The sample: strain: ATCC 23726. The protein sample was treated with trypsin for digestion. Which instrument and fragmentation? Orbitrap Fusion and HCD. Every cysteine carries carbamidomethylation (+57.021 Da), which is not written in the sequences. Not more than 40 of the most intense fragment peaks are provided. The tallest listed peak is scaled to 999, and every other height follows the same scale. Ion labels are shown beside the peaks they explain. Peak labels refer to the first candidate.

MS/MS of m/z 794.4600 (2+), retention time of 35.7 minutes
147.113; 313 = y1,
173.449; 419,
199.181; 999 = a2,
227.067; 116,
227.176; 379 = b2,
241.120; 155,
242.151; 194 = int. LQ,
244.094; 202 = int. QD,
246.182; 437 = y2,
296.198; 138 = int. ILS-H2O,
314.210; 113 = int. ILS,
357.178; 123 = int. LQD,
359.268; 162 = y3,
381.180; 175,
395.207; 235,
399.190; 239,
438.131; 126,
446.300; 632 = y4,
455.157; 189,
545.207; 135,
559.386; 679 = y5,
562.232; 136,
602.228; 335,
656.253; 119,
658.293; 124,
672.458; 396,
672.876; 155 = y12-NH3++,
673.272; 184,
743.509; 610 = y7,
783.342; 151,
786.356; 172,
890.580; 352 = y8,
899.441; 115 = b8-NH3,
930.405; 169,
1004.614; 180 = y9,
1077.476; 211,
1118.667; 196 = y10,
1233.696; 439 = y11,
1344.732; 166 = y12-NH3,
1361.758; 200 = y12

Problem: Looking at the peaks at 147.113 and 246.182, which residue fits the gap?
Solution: The difference is 99.069, which corresponds to valine (V), residue mass 99.068.

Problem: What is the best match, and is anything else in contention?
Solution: ILQDNNFAILSIVK
Confidence in the match: 99%

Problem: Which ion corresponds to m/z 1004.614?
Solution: At m/z 1004.614 the ion is y9, which denotes the last 9 residues (NFAILSIVK), charge 1+.

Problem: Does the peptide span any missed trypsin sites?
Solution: The peptide contains none.

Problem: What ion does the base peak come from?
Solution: You are looking at a2 at m/z 199.181, which corresponds to the first 2 residues (IL), charge 1+, minus CO.

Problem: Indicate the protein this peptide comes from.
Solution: Release factor glutamine methyltransferase (prmC, Q8R619), residues 308 to 321.